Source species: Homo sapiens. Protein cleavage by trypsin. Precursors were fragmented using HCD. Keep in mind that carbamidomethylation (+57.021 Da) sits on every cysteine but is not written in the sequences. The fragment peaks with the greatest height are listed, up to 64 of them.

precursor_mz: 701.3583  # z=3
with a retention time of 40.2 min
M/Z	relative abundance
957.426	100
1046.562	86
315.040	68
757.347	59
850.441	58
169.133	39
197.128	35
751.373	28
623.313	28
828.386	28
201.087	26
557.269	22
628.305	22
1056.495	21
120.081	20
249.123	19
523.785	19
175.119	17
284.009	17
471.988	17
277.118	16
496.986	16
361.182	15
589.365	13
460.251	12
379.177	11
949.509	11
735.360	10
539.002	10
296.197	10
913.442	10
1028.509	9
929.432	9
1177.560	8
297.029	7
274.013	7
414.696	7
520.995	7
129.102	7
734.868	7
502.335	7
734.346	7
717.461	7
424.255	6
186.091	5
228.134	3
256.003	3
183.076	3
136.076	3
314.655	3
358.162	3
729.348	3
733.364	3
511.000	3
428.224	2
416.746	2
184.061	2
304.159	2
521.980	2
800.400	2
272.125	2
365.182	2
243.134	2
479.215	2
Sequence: REAAEAEAEVPVVQYVGER
Match confidence: high
Share of listed intensity explained: 70%
Cleavages seen: 15 of 18
Neutral mass: 2101.053 Da
Residues whose order the peaks leave open: R1-A4
Assignments:
175.12,y1 +R
304.16,y2 +E
361.18,y3 +G
460.25,y4 +V
623.31,y5 +Y
751.37,y6 +Q
850.44,y7 +V
949.51,y8 +V
1046.56,y9 +P
523.79,y9++
428.22,b4
557.27,b5 +E
628.31,b6 +A
314.66,b6++
757.35,b7 +E
379.18,b7++
828.39,b8 +A
414.70,b8++
957.43,b9 +E
479.22,b9++
1056.50,b10 +V
733.36,y6-H2O
734.35,y6-NH3
729.35,a7
929.43,a9
169.13,int. VP-CO
183.08,int. EA-H2O
197.13,int. VP
201.09,int. EA
228.13,int. VQ
272.13,int. EAA
296.20,int. VPV
424.26,int. PVVQ
136.08,Y immonium